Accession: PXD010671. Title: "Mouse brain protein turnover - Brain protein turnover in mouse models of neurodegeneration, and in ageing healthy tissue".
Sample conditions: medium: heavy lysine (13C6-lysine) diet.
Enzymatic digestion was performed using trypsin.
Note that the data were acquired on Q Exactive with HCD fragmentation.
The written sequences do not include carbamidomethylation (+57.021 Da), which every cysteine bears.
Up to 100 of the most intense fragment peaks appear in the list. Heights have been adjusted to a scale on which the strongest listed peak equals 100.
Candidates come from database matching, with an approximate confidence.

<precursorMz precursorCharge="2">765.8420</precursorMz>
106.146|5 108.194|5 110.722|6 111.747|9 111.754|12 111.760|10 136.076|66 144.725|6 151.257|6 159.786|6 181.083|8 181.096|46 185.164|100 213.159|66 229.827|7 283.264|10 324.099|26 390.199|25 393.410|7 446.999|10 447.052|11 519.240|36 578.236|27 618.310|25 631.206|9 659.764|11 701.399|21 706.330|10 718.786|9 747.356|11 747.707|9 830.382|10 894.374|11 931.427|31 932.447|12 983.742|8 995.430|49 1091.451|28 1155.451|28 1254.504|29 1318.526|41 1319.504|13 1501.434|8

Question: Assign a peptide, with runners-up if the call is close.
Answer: IVYCTM[+15.9949]EVEGGEK
Estimated probability: 99%

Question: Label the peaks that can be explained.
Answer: 390.199 is y(4), 519.240 is y(5) +E, 618.310 is y(6) +V, 747.356 is y(7) +E, 894.374 is y(8) +M[+15.9949], 995.430 is y(9) +T, 1155.451 is y(10) +C, 578.236 is y(10)^2+, 1318.526 is y(11) +Y, 659.764 is y(11)^2+, 213.159 is b(2) +IV, 830.382 is y(8)-CH4SO, 185.164 is a(2), 324.099 is YC internal, 136.076 is imm. Y

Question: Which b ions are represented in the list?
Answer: b2.

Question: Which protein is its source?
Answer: Calcium-dependent secretion activator 1 (Cadps, Q80TJ1), residues 416 to 428; the same sequence is also encoded elsewhere (other genes: 1).

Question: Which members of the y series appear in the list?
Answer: y4, y5, y6, y7, y8, y9, y10 and y11.